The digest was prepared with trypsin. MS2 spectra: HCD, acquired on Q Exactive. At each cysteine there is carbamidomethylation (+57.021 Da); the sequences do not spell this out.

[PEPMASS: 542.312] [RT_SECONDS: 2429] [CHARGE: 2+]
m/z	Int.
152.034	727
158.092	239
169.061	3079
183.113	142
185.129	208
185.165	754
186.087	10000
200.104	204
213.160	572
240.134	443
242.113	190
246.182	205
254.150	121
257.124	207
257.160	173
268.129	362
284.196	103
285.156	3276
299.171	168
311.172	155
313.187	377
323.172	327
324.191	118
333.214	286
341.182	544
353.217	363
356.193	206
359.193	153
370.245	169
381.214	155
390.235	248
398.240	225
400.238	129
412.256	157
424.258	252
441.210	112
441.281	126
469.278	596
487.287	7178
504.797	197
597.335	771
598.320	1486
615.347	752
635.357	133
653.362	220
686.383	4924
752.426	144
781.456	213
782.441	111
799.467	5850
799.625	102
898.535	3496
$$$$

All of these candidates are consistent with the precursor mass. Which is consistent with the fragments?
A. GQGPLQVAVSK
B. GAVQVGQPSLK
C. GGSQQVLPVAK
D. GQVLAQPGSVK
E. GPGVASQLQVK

D

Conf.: high, 99%
Assigned peaks: a2 = 158.092, b2-NH3 = 169.061, int. LA = 185.129, int. VL-CO = 185.165, b2 = 186.087, int. AQ = 200.104, int. VL = 213.160, int. PGS = 242.113, y2 = 246.182, a3 = 257.160, b3-NH3 = 268.129, int. VLA = 284.196, b3 = 285.156, y6-H2O^2+ = 299.171, int. LAQ = 313.187, y3 = 333.214, int. PGSV = 341.182, a4 = 370.245, b4-NH3 = 381.214, y4 = 390.235, b4 = 398.240, y8^2+ = 400.238, int. QVLA = 412.256, a5 = 441.281, b5 = 469.278, y5 = 487.287, y10-H2O^2+ = 504.797, b6 = 597.335, y6-NH3 = 598.320, y6 = 615.347, y7 = 686.383, y8-H2O = 781.456, y8-NH3 = 782.441, y8 = 799.467, y9 = 898.535